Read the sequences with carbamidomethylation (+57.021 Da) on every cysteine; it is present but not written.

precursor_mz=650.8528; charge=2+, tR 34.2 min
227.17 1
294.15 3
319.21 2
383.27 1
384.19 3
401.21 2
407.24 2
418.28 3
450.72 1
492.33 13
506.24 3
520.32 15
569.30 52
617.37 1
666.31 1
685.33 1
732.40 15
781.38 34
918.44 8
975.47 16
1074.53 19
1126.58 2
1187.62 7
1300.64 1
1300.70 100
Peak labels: 227.17 [b2] | 294.15 [int. VGH] | 383.27 [b4] | 384.19 [y3-NH3] | 401.21 [y3] | 407.24 [int. LVGH] | 450.72 [y8-H2O++] | 492.33 [a5] | 520.32 [b5] | 569.30 [y5] | 617.37 [b6] | 666.31 [y6-H2O] | 732.40 [b7] | 781.38 [y7] | 918.44 [y8] | 975.47 [y9] | 1074.53 [y10] | 1126.58 [b11] | 1187.62 [y11] | 1300.70 [prec]
Top candidate: ILVGHPDPAPER
Match confidence: 99%
Mods: none | Cleavages seen: 9 of 11 | Neutral mass: 1299.691 Da | Cleavage: one end was not made by the enzyme | Order not fixed by the main ion series: P8-A9, P10-E11

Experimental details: Species sampled: Caulobacter vibrioides NA1000. Recorded for this sample: strain: NA1000; material: whole cells. Enzymatic digestion was performed using trypsin. Spectra from timsTOF Pro.